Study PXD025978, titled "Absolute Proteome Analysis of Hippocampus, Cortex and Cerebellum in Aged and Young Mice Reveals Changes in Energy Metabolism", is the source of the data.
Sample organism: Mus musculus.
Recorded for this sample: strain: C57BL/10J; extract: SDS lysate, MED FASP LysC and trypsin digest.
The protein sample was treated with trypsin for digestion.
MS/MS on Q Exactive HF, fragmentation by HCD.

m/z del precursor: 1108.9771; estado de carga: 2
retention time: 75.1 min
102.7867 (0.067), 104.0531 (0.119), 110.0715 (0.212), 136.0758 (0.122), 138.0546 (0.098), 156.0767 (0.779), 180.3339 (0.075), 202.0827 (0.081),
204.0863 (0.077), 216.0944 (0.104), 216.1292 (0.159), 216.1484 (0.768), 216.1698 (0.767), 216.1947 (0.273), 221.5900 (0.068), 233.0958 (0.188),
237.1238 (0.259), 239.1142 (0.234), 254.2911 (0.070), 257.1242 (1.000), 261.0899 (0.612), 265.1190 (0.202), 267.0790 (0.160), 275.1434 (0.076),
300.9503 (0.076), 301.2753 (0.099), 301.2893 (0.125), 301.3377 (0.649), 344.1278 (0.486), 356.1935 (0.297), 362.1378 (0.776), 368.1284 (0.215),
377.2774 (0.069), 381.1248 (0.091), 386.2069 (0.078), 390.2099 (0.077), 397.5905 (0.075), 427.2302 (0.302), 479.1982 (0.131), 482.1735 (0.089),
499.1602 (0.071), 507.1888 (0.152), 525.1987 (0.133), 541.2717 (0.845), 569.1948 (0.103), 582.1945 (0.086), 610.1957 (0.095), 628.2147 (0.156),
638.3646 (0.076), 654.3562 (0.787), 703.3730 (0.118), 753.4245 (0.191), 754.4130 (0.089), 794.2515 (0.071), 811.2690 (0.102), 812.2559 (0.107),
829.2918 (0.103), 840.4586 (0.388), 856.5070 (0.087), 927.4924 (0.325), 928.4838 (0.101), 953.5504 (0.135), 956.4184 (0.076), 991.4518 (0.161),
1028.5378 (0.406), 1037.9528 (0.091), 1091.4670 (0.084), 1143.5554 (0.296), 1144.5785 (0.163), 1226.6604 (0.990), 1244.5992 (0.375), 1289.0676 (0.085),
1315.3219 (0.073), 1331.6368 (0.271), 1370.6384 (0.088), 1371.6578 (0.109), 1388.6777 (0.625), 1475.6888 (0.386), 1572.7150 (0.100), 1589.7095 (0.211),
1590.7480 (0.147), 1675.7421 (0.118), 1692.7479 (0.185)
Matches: {"METYCNSGSTDTSSVINAVTH": "99%"}
PTMs: none; Error: +1.6 ppm; Explained intensity: 64%; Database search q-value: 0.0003; Protein match: D-beta-hydroxybutyrate dehydrogenase, mitochondrial (Bdh1, Q80XN0); Protein positions: 284-304; Order not shown by the fragments: M1-E2
Explained peaks:
immonium M: 104.05
immonium H: 110.07
immonium Y: 136.08
y1: 156.08
internal NS: 202.08
a2: 233.10
internal TY-CO: 237.12
y2-H2O: 239.11
y2: 257.12
b2: 261.09
internal TY: 265.12
internal YC: 267.08
b3-H2O: 344.13
y3: 356.19
b3: 362.14
internal TYC: 368.13
internal YCN: 381.12
y4: 427.23
internal TYCN: 482.17
b4-H2O: 507.19
b4: 525.20
y5: 541.27
b5-H2O: 610.20
b5: 628.21
y6: 654.36
y7: 753.42
b7-H2O: 811.27
b7-NH3: 812.26
b7: 829.29
y8: 840.46
y9: 927.49
y10: 1028.54
y11: 1143.56
y12: 1244.60
y13: 1331.64
y14-H2O: 1370.64
y14-NH3: 1371.66
y14: 1388.68
y15: 1475.69
y16-NH3: 1572.72
y17-NH3: 1675.74
y17: 1692.75